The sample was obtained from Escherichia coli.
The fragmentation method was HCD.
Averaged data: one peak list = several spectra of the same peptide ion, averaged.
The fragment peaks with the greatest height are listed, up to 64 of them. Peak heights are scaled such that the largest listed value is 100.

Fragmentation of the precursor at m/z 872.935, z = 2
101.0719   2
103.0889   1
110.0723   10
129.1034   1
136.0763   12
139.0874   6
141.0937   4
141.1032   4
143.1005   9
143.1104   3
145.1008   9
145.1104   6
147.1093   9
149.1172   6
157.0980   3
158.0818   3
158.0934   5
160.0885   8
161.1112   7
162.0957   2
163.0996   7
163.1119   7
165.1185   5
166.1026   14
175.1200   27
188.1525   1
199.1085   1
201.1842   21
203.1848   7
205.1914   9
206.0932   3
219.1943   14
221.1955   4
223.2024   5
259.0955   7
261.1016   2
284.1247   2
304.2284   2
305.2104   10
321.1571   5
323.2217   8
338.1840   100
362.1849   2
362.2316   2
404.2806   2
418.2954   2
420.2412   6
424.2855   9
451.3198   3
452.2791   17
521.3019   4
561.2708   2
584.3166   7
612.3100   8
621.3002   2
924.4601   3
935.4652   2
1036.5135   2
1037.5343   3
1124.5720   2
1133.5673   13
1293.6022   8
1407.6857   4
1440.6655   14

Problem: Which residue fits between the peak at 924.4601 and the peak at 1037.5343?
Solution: The gap comes to 113.0742. The residue that fits is leucine or isoleucine (L/I), residue mass 113.0841.

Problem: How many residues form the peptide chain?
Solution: The peptide is 13 residues long.

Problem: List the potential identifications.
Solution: [iTRAQ8plex]-FC[Carbamidomethyl]PTGGISPAN[Deamidated]YR, 99%

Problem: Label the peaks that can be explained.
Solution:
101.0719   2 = unassigned
103.0889   1 = unassigned
110.0723   10 = unassigned
129.1034   1 = unassigned
136.0763   12 = immonium Y
139.0874   6 = unassigned
141.0937   4 = unassigned
141.1032   4 = unassigned
143.1005   9 = unassigned
143.1104   3 = unassigned
145.1008   9 = unassigned
145.1104   6 = unassigned
147.1093   9 = unassigned
149.1172   6 = unassigned
157.0980   3 = unassigned
158.0818   3 = unassigned
158.0934   5 = y1-NH3
160.0885   8 = unassigned
161.1112   7 = unassigned
162.0957   2 = unassigned
163.0996   7 = unassigned
163.1119   7 = unassigned
165.1185   5 = unassigned
166.1026   14 = unassigned
175.1200   27 = y1
188.1525   1 = unassigned
199.1085   1 = internal-PT
201.1842   21 = unassigned
203.1848   7 = unassigned
205.1914   9 = unassigned
206.0932   3 = unassigned
219.1943   14 = unassigned
221.1955   4 = unassigned
223.2024   5 = unassigned
259.0955   7 = unassigned
261.1016   2 = unassigned
284.1247   2 = internal-PAN[Deamidated]
304.2284   2 = unassigned
305.2104   10 = cleaved tag
321.1571   5 = y2-NH3
323.2217   8 = unassigned
338.1840   100 = y2
362.1849   2 = unassigned
362.2316   2 = unassigned
404.2806   2 = unassigned
418.2954   2 = unassigned
420.2412   6 = unassigned
424.2855   9 = a1
451.3198   3 = unassigned
452.2791   17 = b1
521.3019   4 = unassigned
561.2708   2 = unassigned
584.3166   7 = a2
612.3100   8 = b2
621.3002   2 = y5
924.4601   3 = b6
935.4652   2 = y9
1036.5135   2 = y10
1037.5343   3 = b7
1124.5720   2 = b8
1133.5673   13 = y11
1293.6022   8 = y12
1407.6857   4 = b11
1440.6655   14 = unassigned

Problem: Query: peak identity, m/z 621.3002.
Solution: The peak at m/z 621.3002 is y5: the last 5 residues (PANYR), charge 1+.

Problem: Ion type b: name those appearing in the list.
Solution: b1, b2, b6, b7, b8 and b11.

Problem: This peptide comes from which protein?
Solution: KHG/KDPG aldolase (eda, P0A955), residues 158 to 170.